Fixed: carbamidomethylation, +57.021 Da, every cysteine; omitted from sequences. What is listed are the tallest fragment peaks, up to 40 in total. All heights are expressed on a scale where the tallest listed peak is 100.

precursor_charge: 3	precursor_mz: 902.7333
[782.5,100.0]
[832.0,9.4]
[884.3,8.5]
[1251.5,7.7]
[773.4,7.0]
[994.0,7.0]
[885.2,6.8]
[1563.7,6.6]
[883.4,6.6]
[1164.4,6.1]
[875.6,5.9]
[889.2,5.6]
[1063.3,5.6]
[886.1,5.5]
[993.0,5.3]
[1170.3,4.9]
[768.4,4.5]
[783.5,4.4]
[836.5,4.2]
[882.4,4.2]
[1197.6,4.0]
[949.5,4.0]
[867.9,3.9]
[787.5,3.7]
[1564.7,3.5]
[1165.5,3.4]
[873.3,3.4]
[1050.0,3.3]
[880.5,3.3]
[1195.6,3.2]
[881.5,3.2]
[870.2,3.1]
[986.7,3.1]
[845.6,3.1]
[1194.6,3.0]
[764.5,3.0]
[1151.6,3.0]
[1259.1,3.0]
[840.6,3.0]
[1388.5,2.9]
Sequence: no confident match
Observed mass: 2705.178 Da

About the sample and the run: Proteolysis: trypsin. The peptide ions were fragmented by CID. Fragment tolerance: 0.5 m/z.